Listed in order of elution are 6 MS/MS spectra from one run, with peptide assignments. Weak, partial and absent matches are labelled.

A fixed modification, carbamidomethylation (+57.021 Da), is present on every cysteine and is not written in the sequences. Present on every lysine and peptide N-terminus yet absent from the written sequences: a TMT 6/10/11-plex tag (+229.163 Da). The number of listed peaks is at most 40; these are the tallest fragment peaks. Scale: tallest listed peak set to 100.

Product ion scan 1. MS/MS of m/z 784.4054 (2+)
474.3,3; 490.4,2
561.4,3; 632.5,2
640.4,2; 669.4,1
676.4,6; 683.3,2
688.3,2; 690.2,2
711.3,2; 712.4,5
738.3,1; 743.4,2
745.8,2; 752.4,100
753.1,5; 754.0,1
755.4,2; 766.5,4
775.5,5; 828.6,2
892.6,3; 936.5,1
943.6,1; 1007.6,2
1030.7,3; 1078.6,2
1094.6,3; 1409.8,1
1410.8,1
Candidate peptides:
1) EDSDM[+15.9949]LAAGGK	0.90
Calculated mass: 1566.7965 Da | Precursor mass error: -0.2 ppm | Intensity explained: 15% | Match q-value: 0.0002 | Source protein: Reticulon-4 (RTN4, Q9NQC3) | Measured neutral mass: 1566.796 Da
Annotated peaks: [(474.3, "b2"), (490.4, "y3"), (676.4, "b4"), (775.5, "precursor-H2O^2"), (892.6, "y7"), (936.5, "b6"), (1078.6, "b8"), (1094.6, "y9")]

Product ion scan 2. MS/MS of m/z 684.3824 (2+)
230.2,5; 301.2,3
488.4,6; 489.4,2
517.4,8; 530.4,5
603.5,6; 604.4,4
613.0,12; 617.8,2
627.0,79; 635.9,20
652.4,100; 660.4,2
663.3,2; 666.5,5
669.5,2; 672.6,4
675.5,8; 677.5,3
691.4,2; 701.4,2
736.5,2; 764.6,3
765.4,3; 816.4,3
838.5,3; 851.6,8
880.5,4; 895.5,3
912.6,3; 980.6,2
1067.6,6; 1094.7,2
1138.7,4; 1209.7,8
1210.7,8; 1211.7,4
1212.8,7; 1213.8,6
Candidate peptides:
1) ASESSFGKP	0.99
Calculated mass: 1366.7498 Da | Precursor mass error: +0.3 ppm | Intensity explained: 39% | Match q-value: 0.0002 | Source protein: Lysine-specific demethylase 3A (KDM3A, Q9Y4C1) | Measured neutral mass: 1366.750 Da
Annotated peaks: [(301.2, "b1"), (517.4, "b3"), (530.4, "y3"), (604.4, "b4"), (627.0, "b8^2"), (660.4, "y4-NH3"), (675.5, "precursor-H2O^2"), (677.5, "y4"), (691.4, "b5"), (764.6, "y5"), (838.5, "b6"), (851.6, "y6"), (895.5, "b7"), (980.6, "y7"), (1067.6, "y8")]

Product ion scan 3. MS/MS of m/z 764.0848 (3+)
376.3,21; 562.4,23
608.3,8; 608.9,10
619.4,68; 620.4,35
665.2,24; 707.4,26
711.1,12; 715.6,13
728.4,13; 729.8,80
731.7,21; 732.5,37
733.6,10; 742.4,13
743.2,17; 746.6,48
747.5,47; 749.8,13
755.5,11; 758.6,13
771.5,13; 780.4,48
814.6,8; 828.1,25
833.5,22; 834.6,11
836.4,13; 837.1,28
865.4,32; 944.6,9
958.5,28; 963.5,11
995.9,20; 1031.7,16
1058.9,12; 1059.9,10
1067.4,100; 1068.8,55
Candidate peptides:
1) ASQSRPNSSALETLGGEK	0.90
Calculated mass: 2289.2330 Da | Precursor mass error: -0.2 ppm | Intensity explained: 44% | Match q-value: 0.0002 | Source protein: Serine/threonine-protein kinase 10 (STK10, O94804) | Measured neutral mass: 2289.233 Da
Annotated peaks: [(376.3, "y1"), (562.4, "y3"), (619.4, "y4"), (620.4, "y4 13C"), (665.2, "b11^2"), (729.8, "b12^2"), (732.5, "y5"), (733.6, "y5 13C"), (780.4, "b13^2"), (833.5, "y6"), (834.6, "y6 13C"), (836.4, "b14^2"), (865.4, "b15^2"), (944.6, "y7-H2O"), (995.9, "y17^2")]

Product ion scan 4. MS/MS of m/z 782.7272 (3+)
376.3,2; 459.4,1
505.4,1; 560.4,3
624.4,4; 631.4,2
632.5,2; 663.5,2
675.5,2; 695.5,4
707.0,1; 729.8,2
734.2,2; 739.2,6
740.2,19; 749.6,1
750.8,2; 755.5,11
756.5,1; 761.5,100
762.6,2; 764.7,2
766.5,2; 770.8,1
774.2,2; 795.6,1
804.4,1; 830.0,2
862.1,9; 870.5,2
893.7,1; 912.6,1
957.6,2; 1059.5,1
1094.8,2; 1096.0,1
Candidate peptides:
1) GRPMVISSGM[+15.9949]QSMDTM[+15.9949]K	0.55
2) GRPM[+15.9949]VISSGMQSMDTM[+15.9949]K	0.40
Source protein: N-acetylneuraminate-9-phosphate synthase (NANS, Q9NR45) | Measured neutral mass: 2345.160 Da
Annotated peaks (best match): [(376.3, "y1"), (624.4, "y3"), (695.5, "b11^2"), (739.2, "b12^2"), (862.1, "b14^2"), (957.6, "y6")]

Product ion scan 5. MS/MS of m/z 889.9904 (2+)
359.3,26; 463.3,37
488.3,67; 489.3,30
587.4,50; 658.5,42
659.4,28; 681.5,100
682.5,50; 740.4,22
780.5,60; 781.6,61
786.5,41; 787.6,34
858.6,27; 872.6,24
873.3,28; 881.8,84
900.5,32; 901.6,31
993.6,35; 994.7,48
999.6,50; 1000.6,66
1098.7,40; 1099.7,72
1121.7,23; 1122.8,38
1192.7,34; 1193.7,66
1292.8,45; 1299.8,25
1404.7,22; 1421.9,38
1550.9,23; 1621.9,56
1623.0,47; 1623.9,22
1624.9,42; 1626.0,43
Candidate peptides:
1) EEVAQNVVSMSK	0.99
Calculated mass: 1777.9650 Da | Precursor mass error: +0.7 ppm | Intensity explained: 43% | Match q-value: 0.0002 | Source protein: N-myc-interactor (NMI, Q13287) | Measured neutral mass: 1777.966 Da
Annotated peaks: [(359.3, "b1"), (463.3, "y2"), (488.3, "b2"), (587.4, "b3"), (658.5, "b4"), (681.5, "y4"), (682.5, "y4 13C"), (780.5, "y5"), (786.5, "b5"), (872.6, "a6"), (900.5, "b6"), (993.6, "y7"), (999.6, "b7"), (1098.7, "b8"), (1121.7, "y8"), (1192.7, "y9"), (1299.8, "b10-NH3")]

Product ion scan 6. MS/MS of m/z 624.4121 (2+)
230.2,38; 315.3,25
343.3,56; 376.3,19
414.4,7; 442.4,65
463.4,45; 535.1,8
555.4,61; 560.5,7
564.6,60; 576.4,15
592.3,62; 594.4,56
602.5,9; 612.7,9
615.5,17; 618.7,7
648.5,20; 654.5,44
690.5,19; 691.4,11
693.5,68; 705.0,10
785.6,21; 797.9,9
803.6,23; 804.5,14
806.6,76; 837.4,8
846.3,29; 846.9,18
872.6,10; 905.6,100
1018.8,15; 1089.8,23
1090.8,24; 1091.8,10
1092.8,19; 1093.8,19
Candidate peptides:
1) IVIVMSK	0.90
2) LVLVMSK	0.05
Calculated mass: 1246.8089 Da | Precursor mass error: +0.6 ppm | Intensity explained: 59% | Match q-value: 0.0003 | Measured neutral mass: 1246.810 Da
Annotated peaks (best match): [(315.3, "a1"), (343.3, "b1"), (376.3, "y1"), (414.4, "a2"), (442.4, "b2"), (463.4, "y2"), (555.4, "b3"), (576.4, "y3-H2O"), (594.4, "y3"), (615.5, "precursor-H2O^2"), (654.5, "b4"), (693.5, "y4"), (785.6, "b5"), (806.6, "y5"), (872.6, "b6"), (905.6, "y6")]

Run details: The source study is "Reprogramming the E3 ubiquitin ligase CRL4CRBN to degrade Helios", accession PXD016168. The analysed material came from Homo sapiens. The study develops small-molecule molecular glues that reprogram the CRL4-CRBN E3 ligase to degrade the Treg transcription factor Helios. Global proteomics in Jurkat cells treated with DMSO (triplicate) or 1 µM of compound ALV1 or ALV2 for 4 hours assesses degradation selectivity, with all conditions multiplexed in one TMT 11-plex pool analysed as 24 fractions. Conditions of this sample: run type: fraction series; strain: Jurkat; material: cells; health: T-cell acute lymphoblastic leukemia cell line; time: 4 hours; tmt channels: vehicle (DMSO) x3, ALV1 1 µM, ALV2 1 µM; fraction: 18. The digest was prepared with trypsin. Instrument and fragmentation method: Orbitrap Fusion Lumos, CID. Fragment m/z values are accurate only to about 0.5.